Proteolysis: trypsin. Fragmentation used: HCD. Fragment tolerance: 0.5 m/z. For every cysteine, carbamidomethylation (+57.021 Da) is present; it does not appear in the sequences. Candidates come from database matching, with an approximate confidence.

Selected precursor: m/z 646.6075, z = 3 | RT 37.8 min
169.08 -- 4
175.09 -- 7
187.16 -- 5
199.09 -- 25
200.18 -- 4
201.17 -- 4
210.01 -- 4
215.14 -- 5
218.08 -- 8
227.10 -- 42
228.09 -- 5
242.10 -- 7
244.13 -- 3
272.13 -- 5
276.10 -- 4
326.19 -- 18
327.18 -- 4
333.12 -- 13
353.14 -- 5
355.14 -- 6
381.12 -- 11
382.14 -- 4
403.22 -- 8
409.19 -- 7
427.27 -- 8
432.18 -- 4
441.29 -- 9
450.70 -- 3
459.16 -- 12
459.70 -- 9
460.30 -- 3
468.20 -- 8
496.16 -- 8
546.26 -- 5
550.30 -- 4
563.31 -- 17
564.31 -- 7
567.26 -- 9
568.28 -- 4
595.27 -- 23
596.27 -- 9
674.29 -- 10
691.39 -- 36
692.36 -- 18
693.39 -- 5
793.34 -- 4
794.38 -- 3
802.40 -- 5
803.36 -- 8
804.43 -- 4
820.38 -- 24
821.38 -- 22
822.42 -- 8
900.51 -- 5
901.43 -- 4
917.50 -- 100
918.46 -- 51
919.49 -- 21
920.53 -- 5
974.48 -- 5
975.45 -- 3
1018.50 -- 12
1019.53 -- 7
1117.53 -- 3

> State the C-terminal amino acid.
Arginine, i.e. R.

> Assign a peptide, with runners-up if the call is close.
#1 VDCGYPEVTPEQCNNR - 0.99

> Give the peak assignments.
175.09 y1 +R; 403.22 y3 +NN; 563.31 y4 +C; 691.39 y5 +Q; 820.38 y6 +E; 917.50 y7 +P; 459.16 y7^2; 1018.50 y8 +T; 1117.53 y9 +V; 215.14 b2 +VD; 432.18 b4 +CG; 595.27 b5 +Y; 546.26 y4-NH3; 802.40 y6-H2O; 900.51 y7-NH3; 187.16 a2; 567.26 a5; 793.34 a7; 674.29 b6-H2O or y5-NH3; 803.36 b7-H2O or y6-NH3; 564.31 y4+i; 596.27 b5+i; 918.46 y7+i; 1019.53 y8+i